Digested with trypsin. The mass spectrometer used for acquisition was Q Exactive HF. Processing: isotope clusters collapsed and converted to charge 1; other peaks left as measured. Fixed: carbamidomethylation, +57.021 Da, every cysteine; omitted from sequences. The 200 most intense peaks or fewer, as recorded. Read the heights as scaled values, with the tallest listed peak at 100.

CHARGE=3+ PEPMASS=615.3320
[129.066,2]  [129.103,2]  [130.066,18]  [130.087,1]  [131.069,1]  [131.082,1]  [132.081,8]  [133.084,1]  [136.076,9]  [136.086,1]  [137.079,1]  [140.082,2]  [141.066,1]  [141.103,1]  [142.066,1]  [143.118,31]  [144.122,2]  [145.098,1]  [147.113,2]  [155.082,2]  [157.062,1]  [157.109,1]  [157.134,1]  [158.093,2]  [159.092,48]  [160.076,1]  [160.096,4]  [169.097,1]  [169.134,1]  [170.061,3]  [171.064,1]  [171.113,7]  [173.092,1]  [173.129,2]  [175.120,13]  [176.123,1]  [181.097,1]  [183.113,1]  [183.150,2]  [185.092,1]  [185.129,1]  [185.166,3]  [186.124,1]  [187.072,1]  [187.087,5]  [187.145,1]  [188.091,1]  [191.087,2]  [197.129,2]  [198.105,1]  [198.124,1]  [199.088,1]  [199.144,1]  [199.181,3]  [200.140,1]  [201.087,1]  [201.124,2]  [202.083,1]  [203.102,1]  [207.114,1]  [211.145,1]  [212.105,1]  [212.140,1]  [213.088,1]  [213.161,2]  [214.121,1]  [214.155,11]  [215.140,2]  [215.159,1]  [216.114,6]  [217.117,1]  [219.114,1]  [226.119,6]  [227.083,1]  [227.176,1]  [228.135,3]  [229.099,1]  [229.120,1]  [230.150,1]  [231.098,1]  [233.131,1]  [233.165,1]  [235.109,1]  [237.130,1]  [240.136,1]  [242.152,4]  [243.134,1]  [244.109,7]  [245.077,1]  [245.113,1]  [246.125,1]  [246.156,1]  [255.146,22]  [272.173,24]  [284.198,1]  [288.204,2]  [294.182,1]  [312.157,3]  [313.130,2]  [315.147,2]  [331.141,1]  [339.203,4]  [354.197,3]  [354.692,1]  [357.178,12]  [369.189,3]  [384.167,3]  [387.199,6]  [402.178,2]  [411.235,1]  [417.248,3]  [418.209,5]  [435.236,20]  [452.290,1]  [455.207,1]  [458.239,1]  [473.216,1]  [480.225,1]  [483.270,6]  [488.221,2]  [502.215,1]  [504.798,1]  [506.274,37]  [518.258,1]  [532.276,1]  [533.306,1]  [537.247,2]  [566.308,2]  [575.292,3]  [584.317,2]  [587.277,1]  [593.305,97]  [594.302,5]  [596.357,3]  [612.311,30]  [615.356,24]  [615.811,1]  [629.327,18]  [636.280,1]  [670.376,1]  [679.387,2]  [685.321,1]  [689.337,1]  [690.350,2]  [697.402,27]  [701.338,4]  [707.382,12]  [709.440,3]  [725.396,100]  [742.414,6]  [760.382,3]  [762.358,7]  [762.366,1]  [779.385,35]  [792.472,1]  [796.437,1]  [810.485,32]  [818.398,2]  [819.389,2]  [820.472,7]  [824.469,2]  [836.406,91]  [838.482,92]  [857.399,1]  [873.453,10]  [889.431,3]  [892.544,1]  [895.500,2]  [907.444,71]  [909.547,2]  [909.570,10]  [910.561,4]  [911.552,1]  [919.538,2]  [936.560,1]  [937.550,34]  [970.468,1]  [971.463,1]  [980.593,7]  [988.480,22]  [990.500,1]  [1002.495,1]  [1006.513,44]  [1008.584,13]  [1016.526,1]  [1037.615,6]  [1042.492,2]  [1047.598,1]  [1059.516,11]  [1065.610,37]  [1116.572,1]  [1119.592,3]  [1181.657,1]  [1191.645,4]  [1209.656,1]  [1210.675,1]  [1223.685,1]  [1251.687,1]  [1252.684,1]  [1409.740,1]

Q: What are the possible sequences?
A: ETRPQLIVAGWSAYPR [99%]

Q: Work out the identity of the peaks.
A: 129.066 = AG internal, 136.076 = immonium Y, 137.079 = immonium Y+i, 143.118 = VA-28 internal, 144.122 = VA-28 internal+i, 157.109 = y1-18, 158.093 = y1-17, 159.092 = immonium W, 160.096 = immonium W+i, 171.113 = VA internal, 175.120 = y1, 176.123 = y1+i, 185.166 = IV-28 internal, 198.124 = PQ-28 internal, 199.181 = LI-28 internal, 203.102 = a2, 207.114 = AY-28 internal, 213.088 = b2-18, 213.161 = IV internal, 214.155 = QL-28 internal, 215.159 = QL-28 internal+i, 216.114 = GW-28 internal, 217.117 = GW-28 internal+i, 226.119 = PQ internal, 227.176 = LI internal, 228.135 = VAG internal, 231.098 = b2, 235.109 = AY internal, 242.152 = QL internal, 244.109 = GW internal, 245.113 = GW internal+i, 255.146 = y2-17, 272.173 = y2, 284.198 = IVA internal, 313.130 = GWS-18 internal, 315.147 = AGW internal, 331.141 = GWS internal, 339.203 = PQL internal, 354.197 = b6-18^2, 354.692 = b6-17^2, 369.189 = b3-18, 387.199 = b3, 402.178 = AGWS internal, 411.235 = b7-17^2, 418.209 = y3-17, 435.236 = y3, 452.290 = PQLI internal, 483.270 = TRPQ internal, 504.798 = b9^2, 506.274 = y4, 533.306 = b10^2, 575.292 = y5-18, 584.317 = a5, 593.305 = y5, 612.311 = b5, 697.402 = a6, 707.382 = b6-18, 725.396 = b6, 762.358 = y6-17, 779.385 = y6, 810.485 = a7, 818.398 = y7-18, 820.472 = b7-18, 836.406 = y7, 838.482 = b7, 889.431 = y8-18, 907.444 = y8, 919.538 = b8-18, 937.550 = b8, 980.593 = a9, 1006.513 = y9, 1008.584 = b9, 1037.615 = a10, 1047.598 = b10-18, 1065.610 = b10, 1119.592 = y10, 1223.685 = a11, 1251.687 = b11, 1252.684 = b11+i

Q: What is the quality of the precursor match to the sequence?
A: The calculated value is m/z 615.3320, and the resulting error is +0.1 ppm.

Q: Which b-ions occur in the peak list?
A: b2, b3, b5, b6, b7, b8, b9, b10 and b11.